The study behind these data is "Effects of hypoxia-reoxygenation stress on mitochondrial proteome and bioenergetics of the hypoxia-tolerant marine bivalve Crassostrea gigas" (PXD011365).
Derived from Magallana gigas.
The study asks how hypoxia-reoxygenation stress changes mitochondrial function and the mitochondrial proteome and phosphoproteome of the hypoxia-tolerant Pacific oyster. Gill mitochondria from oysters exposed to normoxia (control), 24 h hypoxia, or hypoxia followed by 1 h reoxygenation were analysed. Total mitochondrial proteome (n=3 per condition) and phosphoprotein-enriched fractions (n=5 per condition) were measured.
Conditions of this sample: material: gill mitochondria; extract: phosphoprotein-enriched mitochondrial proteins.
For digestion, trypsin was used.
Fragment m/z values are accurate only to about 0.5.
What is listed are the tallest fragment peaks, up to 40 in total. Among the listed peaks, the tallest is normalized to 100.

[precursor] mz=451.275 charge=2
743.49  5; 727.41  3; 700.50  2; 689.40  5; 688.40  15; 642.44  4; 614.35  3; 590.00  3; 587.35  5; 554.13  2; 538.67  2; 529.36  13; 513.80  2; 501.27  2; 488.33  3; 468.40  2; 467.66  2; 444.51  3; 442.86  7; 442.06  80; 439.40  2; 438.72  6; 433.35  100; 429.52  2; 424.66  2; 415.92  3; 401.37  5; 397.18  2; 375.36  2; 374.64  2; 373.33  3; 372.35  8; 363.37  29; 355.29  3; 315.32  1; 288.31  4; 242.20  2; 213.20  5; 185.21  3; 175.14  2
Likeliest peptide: ASTIQIIR
P(correct): 99%
Modifications: none; Theoretical neutral mass: 900.5393 Da; Matched intensity: 47%; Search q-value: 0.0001; Observed mass: 900.535 Da
Annotation:
743.49  5 [y6]; 727.41  3 [b7]; 700.50  2 [?]; 689.40  5 [?]; 688.40  15 [?]; 642.44  4 [y5]; 614.35  3 [b6]; 590.00  3 [?]; 587.35  5 [?]; 554.13  2 [?]; 538.67  2 [?]; 529.36  13 [y4]; 513.80  2 [?]; 501.27  2 [b5]; 488.33  3 [?]; 468.40  2 [?]; 467.66  2 [?]; 444.51  3 [?]; 442.86  7 [?]; 442.06  80 [parent-H2O++]; 439.40  2 [?]; 438.72  6 [?]; 433.35  100 [?]; 429.52  2 [?]; 424.66  2 [?]; 415.92  3 [y7++]; 401.37  5 [y3]; 397.18  2 [?]; 375.36  2 [?]; 374.64  2 [?]; 373.33  3 [?]; 372.35  8 [y6++]; 363.37  29 [y6-H2O++]; 355.29  3 [b4-H2O]; 315.32  1 [?]; 288.31  4 [y2]; 242.20  2 [?]; 213.20  5 [?]; 185.21  3 [?]; 175.14  2 [y1]